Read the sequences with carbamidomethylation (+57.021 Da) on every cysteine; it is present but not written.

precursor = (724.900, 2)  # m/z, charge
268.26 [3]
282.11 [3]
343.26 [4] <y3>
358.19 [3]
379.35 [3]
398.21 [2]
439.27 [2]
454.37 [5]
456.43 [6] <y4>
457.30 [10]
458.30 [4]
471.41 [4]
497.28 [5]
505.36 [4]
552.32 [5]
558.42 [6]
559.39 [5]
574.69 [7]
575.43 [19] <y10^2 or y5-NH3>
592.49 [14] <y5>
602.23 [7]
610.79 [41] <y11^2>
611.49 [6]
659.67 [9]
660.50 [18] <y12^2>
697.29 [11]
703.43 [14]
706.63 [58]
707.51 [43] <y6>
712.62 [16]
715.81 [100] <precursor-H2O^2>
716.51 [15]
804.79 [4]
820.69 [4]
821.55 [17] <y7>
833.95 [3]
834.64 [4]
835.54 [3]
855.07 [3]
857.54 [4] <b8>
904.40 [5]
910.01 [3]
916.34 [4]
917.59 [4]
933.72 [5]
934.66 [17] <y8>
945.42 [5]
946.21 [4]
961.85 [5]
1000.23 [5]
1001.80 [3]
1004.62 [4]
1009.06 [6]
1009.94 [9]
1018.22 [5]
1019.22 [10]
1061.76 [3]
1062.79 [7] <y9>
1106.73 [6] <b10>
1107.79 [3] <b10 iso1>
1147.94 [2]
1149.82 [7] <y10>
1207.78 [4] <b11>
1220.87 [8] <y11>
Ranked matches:
* EVASQINDK(+8)LTSK(+8) (near certain)
Modifications: a heavy SILAC label on K9 and a heavy SILAC label on K13; Explained intensity: 51%; From protein: Glycerol-3-phosphate dehydrogenase [NAD(P)+] (gpsA, A6QH23); Species: Staphylococcus aureus; Order not shown by the fragments: S12-K13

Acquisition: In terms of species, the sample is from Staphylococcus aureus subsp. aureus str. Newman. Sample conditions: strain: Newman; material: cells; medium: chemically defined medium without methionine; treatment: methionine addition after methionine deprivation; dose: 10 mM methionine. The proteins underwent trypsin digestion. Fragment tolerance: 0.5 m/z.